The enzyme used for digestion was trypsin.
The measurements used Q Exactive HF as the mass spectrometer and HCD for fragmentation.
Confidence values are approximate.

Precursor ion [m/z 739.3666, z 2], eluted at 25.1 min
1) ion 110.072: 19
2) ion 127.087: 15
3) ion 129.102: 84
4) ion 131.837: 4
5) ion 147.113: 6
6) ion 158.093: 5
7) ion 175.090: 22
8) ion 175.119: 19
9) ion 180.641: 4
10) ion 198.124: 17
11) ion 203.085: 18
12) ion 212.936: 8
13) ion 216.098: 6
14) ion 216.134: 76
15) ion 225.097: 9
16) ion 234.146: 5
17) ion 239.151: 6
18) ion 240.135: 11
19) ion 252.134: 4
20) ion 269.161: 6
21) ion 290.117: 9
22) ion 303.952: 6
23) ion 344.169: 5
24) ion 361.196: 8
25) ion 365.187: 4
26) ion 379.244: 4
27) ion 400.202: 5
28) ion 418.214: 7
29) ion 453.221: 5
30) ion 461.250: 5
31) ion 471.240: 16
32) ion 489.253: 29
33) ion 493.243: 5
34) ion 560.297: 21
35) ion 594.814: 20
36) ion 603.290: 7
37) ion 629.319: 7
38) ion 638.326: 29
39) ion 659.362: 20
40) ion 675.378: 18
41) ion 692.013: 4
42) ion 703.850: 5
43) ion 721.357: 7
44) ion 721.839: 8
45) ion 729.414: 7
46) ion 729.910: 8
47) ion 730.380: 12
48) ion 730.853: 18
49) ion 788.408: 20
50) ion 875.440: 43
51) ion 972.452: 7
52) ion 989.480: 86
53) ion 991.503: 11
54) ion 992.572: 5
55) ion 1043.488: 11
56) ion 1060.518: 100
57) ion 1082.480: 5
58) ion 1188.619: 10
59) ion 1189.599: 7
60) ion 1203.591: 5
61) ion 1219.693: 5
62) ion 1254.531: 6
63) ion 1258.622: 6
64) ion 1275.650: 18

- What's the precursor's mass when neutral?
  The neutral mass is 1476.719 Da, from (m/z − 1.00728) × 2.

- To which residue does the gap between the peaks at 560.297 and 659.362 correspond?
  The spacing comes out at 99.065. That corresponds to valine (V), residue mass 99.068.

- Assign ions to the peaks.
  175.12 = y1 +R, 361.20 = y2 +W, 560.30 = y4 +AQ, 659.36 = y5 +V, 788.41 = y6 +E, 875.44 = y7 +S, 1060.52 = y9 +AN, 1188.62 = y10 +K, 594.81 = y10^2+, 1275.65 = y11 +S, 638.33 = y11^2+, 703.85 = y12^2+ +M, 203.09 = b2 +AM, 290.12 = b3 +S, 418.21 = b4 +K, 489.25 = b5 +A, 603.29 = b6 +N, 989.48 = b10, 158.09 = y1-17, 344.17 = y2-17, 1043.49 = y9-17, 1258.62 = y11-17, 629.32 = y11-18^2+, 400.20 = b4-18, 471.24 = b5-18, 972.45 = b10-17, 175.09 = a2, 730.85 = p-17^2+, 198.12 = internal-SK-18, 216.13 = internal-SK

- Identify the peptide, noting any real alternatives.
  1) AMSKANSEVAQWR (confidence 0.99)

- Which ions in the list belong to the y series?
  y1, y2, y4, y5, y6, y7, y9, y10, y11 and y12.

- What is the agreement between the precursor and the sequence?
  theoretical_mz=739.3644; error=+2.9 ppm.